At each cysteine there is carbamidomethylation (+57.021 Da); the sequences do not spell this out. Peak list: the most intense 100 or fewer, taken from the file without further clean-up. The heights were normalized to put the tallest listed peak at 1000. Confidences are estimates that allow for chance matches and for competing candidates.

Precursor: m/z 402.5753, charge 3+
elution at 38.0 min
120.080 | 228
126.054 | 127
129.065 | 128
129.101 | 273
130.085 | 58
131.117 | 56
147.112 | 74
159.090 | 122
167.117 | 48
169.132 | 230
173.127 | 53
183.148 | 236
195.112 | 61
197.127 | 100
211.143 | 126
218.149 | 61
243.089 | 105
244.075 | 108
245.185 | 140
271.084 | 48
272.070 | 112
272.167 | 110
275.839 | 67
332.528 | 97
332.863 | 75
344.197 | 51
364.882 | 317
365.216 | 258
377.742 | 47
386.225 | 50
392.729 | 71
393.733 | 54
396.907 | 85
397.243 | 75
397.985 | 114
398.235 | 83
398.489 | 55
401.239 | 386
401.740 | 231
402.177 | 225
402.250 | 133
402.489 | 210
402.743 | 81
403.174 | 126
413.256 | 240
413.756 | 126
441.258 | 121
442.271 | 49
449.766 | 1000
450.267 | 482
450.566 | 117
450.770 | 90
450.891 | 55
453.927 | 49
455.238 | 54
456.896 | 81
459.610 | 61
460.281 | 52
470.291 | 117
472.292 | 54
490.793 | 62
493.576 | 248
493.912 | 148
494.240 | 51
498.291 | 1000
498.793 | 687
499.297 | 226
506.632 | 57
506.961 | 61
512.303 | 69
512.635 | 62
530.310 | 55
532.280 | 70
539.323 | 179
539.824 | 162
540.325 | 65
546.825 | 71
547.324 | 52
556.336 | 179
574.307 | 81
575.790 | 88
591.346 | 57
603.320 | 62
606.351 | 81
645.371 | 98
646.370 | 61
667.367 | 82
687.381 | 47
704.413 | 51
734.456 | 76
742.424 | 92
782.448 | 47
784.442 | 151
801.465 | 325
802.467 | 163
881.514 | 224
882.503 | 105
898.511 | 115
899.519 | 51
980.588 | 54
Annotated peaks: 272.167 y2, 591.346 y4, 704.413 y5, 801.465 y6, 898.511 y7, 449.766 y7²⁺, 498.291 y8²⁺, 332.528 y8³⁺, 546.825 y9²⁺, 364.882 y9³⁺, 211.143 b2, 574.307 y4-NH3, 687.381 y5-NH3, 344.197 y5-NH3²⁺, 784.442 y6-NH3, 392.729 y6-NH3²⁺, 881.514 y7-NH3, 441.258 y7-NH3²⁺, 183.148 a2, 396.907 prec-NH3³⁺, 332.863 y8³⁺ iso1, 365.216 y9³⁺ iso1, 397.243 prec-NH3³⁺ iso1, 450.267 y7²⁺ iso1, 450.770 y7²⁺ iso2, 498.793 y8²⁺ iso1, 499.297 y8²⁺ iso2, 547.324 y9²⁺ iso1, 802.467 y6 iso1, 899.519 y7 iso1
Suggested sequence: LPPPPLYRPR (prob. 0.99)
Modified residues: none
Theoretical neutral mass: 1204.7081 Da
Precursor error: -3.3 ppm
Explained intensity: 47%
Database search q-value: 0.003
Protein's organism: Homo sapiens
Residues the ladder does not order: Y7-R8, P9-R10

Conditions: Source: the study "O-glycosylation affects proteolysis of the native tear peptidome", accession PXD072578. Sample organism: Homo sapiens. Sample conditions: material: tear fluid; extract: endogenous peptides (10 kDa filtrate). Sample preparation did not include digestion with a protease. Measured on Orbitrap Eclipse (HCD).